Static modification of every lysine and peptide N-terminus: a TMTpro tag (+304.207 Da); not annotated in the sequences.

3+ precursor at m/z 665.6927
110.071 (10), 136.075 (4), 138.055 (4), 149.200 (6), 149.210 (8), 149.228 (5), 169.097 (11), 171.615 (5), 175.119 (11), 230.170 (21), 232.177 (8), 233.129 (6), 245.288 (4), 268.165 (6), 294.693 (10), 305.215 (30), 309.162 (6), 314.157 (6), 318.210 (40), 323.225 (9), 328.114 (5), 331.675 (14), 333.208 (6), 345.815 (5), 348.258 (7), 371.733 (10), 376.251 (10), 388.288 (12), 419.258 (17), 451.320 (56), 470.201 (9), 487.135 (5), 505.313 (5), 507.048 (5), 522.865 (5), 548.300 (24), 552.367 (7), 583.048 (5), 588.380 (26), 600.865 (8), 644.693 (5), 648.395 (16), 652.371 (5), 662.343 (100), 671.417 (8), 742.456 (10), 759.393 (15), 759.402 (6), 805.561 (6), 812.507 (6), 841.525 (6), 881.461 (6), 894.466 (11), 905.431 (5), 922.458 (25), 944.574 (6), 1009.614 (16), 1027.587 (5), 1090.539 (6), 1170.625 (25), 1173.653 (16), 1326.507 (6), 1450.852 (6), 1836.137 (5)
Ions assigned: 110.071 immonium H, 136.075 immonium Y, 268.165 internal PAV, 294.693 y(2)(2+), 305.215 tag ion, 419.258 b(1), 451.320 y(1), 548.300 b(2), 588.380 y(2), 662.343 b(3), 671.417 y(3)-CH4SO, 742.456 y(4)-CH4SO, 759.393 b(4), 841.525 y(5)-CH4SO, 894.466 a(5), 905.431 b(5)-NH3, 922.458 b(5), 1009.614 y(7)-CH4SO, 1090.539 b(7)
Ranked matches:
* NENPYPAVAM[Oxidation]HK [almost certain, 99%]
Elemental formula: C76[13C]14H141N19[15N]4O25S
Theoretical neutral mass: 1994.0541 Da
Intensity explained: 50%
Bond coverage: 8 of 11
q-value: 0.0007
Species: Mus musculus
Order taken from the database: P6-A7, V8-M10

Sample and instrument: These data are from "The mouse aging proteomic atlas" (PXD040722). The specimen is from Mus musculus. Experimental condition: strain: C57BL/6J; genotype: wild type; mixed in run: ages 6, 15, 24 and 30 months. Digestion was done with trypsin. The experiment used Orbitrap Fusion Lumos as its mass spectrometer.